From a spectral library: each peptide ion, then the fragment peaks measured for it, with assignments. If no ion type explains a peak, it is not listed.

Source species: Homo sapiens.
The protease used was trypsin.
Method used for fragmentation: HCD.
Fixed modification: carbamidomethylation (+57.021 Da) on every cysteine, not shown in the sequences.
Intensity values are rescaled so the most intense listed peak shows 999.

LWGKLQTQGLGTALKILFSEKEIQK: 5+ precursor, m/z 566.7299
```text
120.081 <126> immonium F
129.102 <999> y1-H2O
130.086 <123> y1-NH3
147.113 <138> y1
159.092 <423> immonium W
186.124 <231> int(GK)
212.103 <217> int(QT-H2O)
230.114 <136> int(QT)
242.150 <182> int(LQ)
242.186 <93> int(KL)
257.161 <97> y2-H2O
258.144 <188> y2-NH3
272.176 <464> a2
275.171 <85> y2
299.208 <82> int(GKL)
300.171 <224> b2
343.198 <123> int(LQT)
388.256 <126> y3
468.264 <74> b4-NH3
499.290 <76> y4-H2O
517.297 <149> y4
617.855 <98> y10 2+
645.391 <155> y5
681.900 <120> y11 2+
738.447 <83> y12 2+
773.963 <95> y13 2+
843.995 <82> y15-H2O 2+
844.499 <161> y15-H2O 2+ M+1
852.999 <404> y15 2+
861.468 <211> y7
929.046 <86> y17-H2O 2+
938.051 <232> y17 2+
1008.537 <320> y8
1052.606 <100> y19 2+
1121.621 <287> y9
1234.704 <182> y10
```
Certainty: near certain, 98%

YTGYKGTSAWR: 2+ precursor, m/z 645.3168
```text
136.076 <373> immonium Y
158.093 <36> y1-NH3
159.092 <48> immonium W
175.119 <122> y1
237.123 <149> a2
247.107 <118> b2-H2O
265.117 <91> b2
292.166 <43> int(YK)
304.129 <296> b3-H2O
322.139 <57> b3
327.146 <18> b6-NH3 2+
344.171 <53> y2-NH3
361.199 <20> y2
394.214 <11> y7-H2O 2+
394.705 <16> y7-NH3 2+
403.219 <111> y7 2+
432.235 <36> y3
484.751 <51> y8 2+
504.257 <17> y9-H2O 2+
513.262 <122> y9 2+
519.268 <75> y4
554.782 <21> y10-H2O 2+
563.784 <149> y10 2+
620.317 <114> y5
636.313 <74> precursor-H2O 2+
659.324 <92> y6-H2O
677.336 <999> y6
771.369 <18> b7
788.401 <38> y7-NH3
805.431 <386> y7
968.495 <77> y8
1008.494 <14> y9-NH3
1025.518 <277> y9
```
Certainty: near certain, 99%

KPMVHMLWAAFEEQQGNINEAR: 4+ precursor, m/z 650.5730
```text
120.081 <197> immonium F
159.092 <59> immonium W
175.119 <69> y1
240.099 <219> int(EQ-H2O)
241.082 <78> int(EE-H2O)
246.157 <181> y2
257.126 <56> int(QQ)
258.107 <99> int(EQ)
259.092 <88> int(EE)
277.120 <98> int(FE)
362.687 <37> b6 2+
375.200 <114> y3
406.162 <67> int(FEE)
419.231 <72> b7 2+
442.224 <87> y8-H2O 2+
451.230 <97> y8 2+
456.268 <43> b4
481.245 <46> b12 3+
489.244 <576> y4
506.256 <69> y9-H2O 2+
506.750 <71> y9-NH3 2+
512.271 <85> b8 2+
515.260 <42> y9 2+
524.260 <60> b13 3+
547.788 <250> b9 2+
583.306 <641> b10 2+
593.328 <45> b5
602.328 <227> y5
656.841 <458> b11 2+
657.342 <470> b11 2+ M+1
716.372 <242> y6
721.362 <564> b12 2+
721.864 <607> b12 2+ M+1
724.363 <40> b6
756.368 <122> y7-NH3
773.393 <999> y7
776.880 <42> b13-H2O 2+
777.377 <47> b13-NH3 2+
785.884 <281> b13 2+
786.386 <312> b13 2+ M+1
837.449 <82> b7
841.402 <43> b14-NH3 2+
849.913 <121> b14 2+
850.415 <168> b14 2+ M+1
884.424 <140> y8-NH3
901.453 <379> y8
913.946 <38> b15 2+
999.476 <45> b17 2+
999.974 <72> b17 2+ M+1
1012.492 <45> y9-NH3
1023.529 <52> b8
1029.516 <42> y9
1094.568 <53> b9
1165.611 <98> b10
```
Certainty: near certain, 99%

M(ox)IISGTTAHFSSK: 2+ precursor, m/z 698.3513
```text
110.071 <21> immonium H
129.102 <67> y1-H2O
130.086 <24> y1-NH3
147.113 <39> y1
173.129 <28> int(IS-CO)
197.127 <21> b2-CH4SO
201.123 <62> int(IS)
233.131 <999> a2
258.144 <25> int(ISG)
261.126 <436> b2
310.213 <44> b3-CH4SO
321.176 <68> y3
346.214 <62> a3
374.210 <314> b3
461.236 <24> b4
468.244 <81> y4
511.740 <20> y10 2+
568.291 <59> y11 2+
605.302 <104> y5
666.352 <55> precursor-CH4SO 2+
676.336 <49> y6
777.376 <61> y7
878.428 <44> y8
917.435 <21> y9-H2O
935.454 <244> y9
1004.470 <49> y10-H2O
1022.485 <772> y10
1117.545 <31> y11-H2O
1135.569 <562> y11
1248.652 <32> y12
1249.657 <39> y12 M+1
```
Certainty: near certain, 99%

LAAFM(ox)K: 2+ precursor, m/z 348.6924
```text
120.081 <120> immonium F
129.103 <150> y1-H2O
130.087 <48> y1-NH3
147.113 <49> y1
157.134 <937> a2
185.129 <493> b2
230.151 <54> y2-CH4SO
276.140 <51> y2-H2O
290.151 <32> int(AAF)
294.149 <196> y2
377.219 <112> y3-CH4SO
385.224 <35> b4-H2O
441.216 <147> y3
448.257 <714> y4-CH4SO
512.255 <999> y4
519.294 <358> y5-CH4SO
583.292 <627> y5
```
Certainty: near certain, 99%